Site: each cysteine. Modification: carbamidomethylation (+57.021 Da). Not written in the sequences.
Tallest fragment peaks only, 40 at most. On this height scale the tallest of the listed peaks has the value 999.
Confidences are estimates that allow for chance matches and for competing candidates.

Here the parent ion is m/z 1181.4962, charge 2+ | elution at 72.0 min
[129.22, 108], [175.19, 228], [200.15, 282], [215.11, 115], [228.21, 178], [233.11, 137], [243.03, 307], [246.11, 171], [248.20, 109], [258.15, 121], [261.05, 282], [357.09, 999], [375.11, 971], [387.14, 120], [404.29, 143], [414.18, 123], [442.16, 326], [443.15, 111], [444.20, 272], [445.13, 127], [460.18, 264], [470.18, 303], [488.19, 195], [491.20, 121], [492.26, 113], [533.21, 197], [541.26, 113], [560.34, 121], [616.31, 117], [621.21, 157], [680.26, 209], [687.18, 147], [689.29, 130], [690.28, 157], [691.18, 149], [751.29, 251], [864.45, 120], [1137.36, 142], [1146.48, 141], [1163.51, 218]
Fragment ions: 404.29 = y3 | 533.21 = y4 | 680.26 = y5 | 751.29 = y6 | 261.05 = b2 | 375.11 = b3 | 488.19 = b4 | 258.15 = y2-H2O | 387.14 = y3-NH3 | 243.03 = b2-H2O | 357.09 = b3-H2O | 470.18 = b4-H2O | 541.26 = b5-H2O | 233.11 = a2 | 460.18 = a4
Likeliest peptide: EMNIADYDAELW(+31.99)QAM(+15.99)EQEK
Chance of being right: 0.35

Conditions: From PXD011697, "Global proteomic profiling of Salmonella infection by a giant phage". Source species: Salmonella phage SPN3US. Conditions of this sample: material: cells; medium: M9CA medium with glucose. Peptides were produced with trypsin as the protease. Mass spectrometer: Orbitrap Fusion Lumos. Fragments were measured at unit resolution, so match them within 0.5 m/z.